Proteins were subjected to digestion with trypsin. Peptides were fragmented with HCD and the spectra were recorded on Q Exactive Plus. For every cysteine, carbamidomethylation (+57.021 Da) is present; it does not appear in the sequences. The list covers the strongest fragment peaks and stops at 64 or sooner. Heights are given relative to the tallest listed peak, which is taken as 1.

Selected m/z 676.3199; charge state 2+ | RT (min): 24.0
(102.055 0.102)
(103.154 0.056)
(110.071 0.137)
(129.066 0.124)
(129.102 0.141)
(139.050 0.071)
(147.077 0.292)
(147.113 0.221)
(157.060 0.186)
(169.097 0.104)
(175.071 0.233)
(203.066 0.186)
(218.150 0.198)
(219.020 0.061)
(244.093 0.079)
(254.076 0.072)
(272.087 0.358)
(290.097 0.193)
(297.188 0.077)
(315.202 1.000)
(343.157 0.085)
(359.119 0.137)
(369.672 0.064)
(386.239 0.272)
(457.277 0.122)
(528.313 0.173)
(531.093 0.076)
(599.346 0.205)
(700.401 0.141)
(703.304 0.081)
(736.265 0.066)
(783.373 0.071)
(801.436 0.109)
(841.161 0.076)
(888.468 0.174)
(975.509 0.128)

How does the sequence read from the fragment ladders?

Precursor record: m/z 676.3199 | charge 2+ | neutral mass 1350.625 Da.

y ions: C-terminus first, starting mass water plus a proton (19.018):
y1 147.113: +128.095 = K
y2 218.150: +71.037 = A
y3 315.202: +97.052 = P
y4 386.239: +71.037 = A
y5 457.277: +71.038 = A
y6 528.313: +71.036 = A
y7 599.346: +71.033 = A
y8 700.401: +101.055 = T
y? 975.509: +275.108 = possibly F + Q, or M(+15.99) + Q (order not shown)
From the final y ion to the full peptide (MH+): 376.12 = residues left unassigned

b series (read from the N-terminus; start 1.007, a proton):
b2 175.071: +174.064 = possibly S + S
b3 290.097: +115.026 = D

The complement of y 975.509 lies 87.03 from b 290.097: S

Sequence with mass gaps: [174.064]DS[275.108]TAAAAPAK.

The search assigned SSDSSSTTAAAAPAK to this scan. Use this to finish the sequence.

174.064: SS, 174.064 by calculation
275.108: SST, 275.112 by calculation
Whole peptide: calculated 1350.626 Da, measured 1350.625.

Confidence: 99%
Marked peaks:
| m/z | ion |
|---|---|
| 147.113 | y1 +K |
| 218.150 | y2 +A |
| 315.202 | y3 +P |
| 386.239 | y4 +A |
| 457.277 | y5 +A |
| 528.313 | y6 +A |
| 599.346 | y7 +A |
| 700.401 | y8 +T |
| 975.509 | y11 +SST |
| 175.071 | b2 +SS |
| 290.097 | b3 +D |
| 129.102 | y1-H2O |
| 157.060 | b2-H2O |
| 272.087 | b3-H2O |
| 359.119 | b4-H2O |
| 147.077 | a2 |
| 169.097 | int. AP |
| 203.066 | int. SD |